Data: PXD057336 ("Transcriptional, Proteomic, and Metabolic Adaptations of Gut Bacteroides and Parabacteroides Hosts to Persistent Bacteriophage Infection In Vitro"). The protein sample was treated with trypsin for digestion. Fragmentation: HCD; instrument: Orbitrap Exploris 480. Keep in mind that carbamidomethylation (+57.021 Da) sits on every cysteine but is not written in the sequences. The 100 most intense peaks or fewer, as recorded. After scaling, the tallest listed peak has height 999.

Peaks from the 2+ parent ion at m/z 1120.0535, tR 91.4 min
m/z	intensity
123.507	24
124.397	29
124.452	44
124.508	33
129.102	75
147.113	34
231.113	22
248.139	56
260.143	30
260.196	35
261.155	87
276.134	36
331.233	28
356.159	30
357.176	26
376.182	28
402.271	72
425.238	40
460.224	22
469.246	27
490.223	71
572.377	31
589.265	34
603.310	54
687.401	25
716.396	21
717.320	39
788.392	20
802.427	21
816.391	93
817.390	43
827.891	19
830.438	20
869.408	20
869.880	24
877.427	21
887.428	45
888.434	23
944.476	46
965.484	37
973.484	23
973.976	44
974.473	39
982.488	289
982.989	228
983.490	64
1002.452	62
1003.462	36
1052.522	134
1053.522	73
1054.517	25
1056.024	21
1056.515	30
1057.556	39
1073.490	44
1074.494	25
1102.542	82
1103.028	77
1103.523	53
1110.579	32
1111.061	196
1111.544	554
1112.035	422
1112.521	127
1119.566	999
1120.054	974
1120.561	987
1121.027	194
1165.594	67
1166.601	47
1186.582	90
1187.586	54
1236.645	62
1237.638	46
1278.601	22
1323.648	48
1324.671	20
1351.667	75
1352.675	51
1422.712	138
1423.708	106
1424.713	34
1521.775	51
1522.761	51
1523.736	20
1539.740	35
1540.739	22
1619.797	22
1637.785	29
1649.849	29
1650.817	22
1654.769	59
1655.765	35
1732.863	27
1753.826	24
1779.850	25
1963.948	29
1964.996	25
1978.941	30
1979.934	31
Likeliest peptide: QFPLVDSEHEINNLLNDNK
Certainty: 0.99
Also possible: none in contention
Formula: C97H151N27O34
Matched intensity: 53%
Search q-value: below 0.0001
Source protein: Adenylosuccinate synthetase (purA, A0A412Y5X7)
Position in protein: 195-213
Taxon: Bacteroides intestinalis
Ions assigned: 1120.561: precursor++ iso1 | 1120.054: precursor++ | 1111.544: precursor-NH3++ | 982.488: y17++ | 982.989: y17++ iso1 | 1111.061: precursor-H2O++ | 1186.582: y10 | 261.155: y2 | 129.102: y1-H2O | 490.223: y4 | 983.490: y17++ iso2 | 1654.769: y14 | 248.139: a2 | 603.310: y5 | 1187.586: y10 iso1 | 1323.648: y11 | 944.476: y8 | 973.976: y17-NH3++ | 425.238: int. PLVD | 1057.556: y9 | 974.473: y17-NH3++ iso1 | 276.134: b2 | 1655.765: y14 iso1 | 1539.740: y13 | 147.113: y1 | 1979.934: b17 iso1 | 356.159: b3-NH3 | 1978.941: b17 | 1963.948: y17 | 376.182: y3 | 1732.863: b15-NH3 | 469.246: b4-NH3 | 357.176: int. EIN | 1753.826: y15 | 973.484: y17-H2O++ | 1540.739: y13 iso1 | 1278.601: b11-NH3 | 1619.797: b14-NH3 | 877.427: y15++ | 716.396: y6 | 1056.024: y18++ | 830.438: y7 | 1523.736: b13 | 827.891: y14++
Apparently also in the isolation window: MKAEEQVADAISYDDAVAALK (2+, m/z 1119.55): 260.143: b2 | 260.196: y2 | 331.233: y3 | 402.271: y4 | 460.224: b4 | 572.377: y6 | 589.265: b5 | 687.401: y7 | 717.320: b6 | 802.427: y8 | 816.391: b7 | 887.428: b8 | 1002.452: b9 | 1052.522: y10 | 1073.490: b10 | 1236.645: y12 | 1351.667: y13 | 1422.712: y14 | 1521.775: y15